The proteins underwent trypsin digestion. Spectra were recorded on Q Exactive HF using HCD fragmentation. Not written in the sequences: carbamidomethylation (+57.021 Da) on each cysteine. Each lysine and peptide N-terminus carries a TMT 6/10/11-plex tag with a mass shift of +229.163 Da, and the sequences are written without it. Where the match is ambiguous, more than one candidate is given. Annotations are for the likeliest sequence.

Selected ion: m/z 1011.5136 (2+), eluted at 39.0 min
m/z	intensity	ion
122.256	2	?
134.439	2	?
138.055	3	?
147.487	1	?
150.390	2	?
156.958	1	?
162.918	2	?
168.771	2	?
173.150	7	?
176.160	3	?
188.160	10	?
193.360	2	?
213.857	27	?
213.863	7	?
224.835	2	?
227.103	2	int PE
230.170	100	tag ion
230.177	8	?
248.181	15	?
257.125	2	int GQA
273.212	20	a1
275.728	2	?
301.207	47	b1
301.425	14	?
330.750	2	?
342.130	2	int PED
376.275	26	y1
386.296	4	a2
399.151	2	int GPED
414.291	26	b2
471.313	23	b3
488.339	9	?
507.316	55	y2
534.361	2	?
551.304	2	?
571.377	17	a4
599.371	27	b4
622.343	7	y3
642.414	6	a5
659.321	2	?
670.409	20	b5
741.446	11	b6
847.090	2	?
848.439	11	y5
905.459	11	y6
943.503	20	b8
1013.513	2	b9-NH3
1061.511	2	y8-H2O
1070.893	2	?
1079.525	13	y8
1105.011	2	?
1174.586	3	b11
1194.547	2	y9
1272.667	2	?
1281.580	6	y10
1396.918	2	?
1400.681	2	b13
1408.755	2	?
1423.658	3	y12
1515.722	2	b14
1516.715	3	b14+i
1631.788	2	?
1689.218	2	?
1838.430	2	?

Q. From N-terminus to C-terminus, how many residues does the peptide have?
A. 16 residues in total.

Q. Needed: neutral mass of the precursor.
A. The value is 2021.013 Da, the product of (m/z − 1.00728) and 2.

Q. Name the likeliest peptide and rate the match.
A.
- ALGQAASDSSGPEDMK, probability 99%

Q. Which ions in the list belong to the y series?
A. y1, y2, y3, y5, y6, y8, y9, y10 and y12.

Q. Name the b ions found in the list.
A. b1, b2, b3, b4, b5, b6, b8, b11, b13 and b14.

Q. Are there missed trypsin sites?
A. None.

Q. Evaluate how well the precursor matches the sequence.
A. Since the calculated m/z is 1011.5143, the error works out to -0.7 ppm.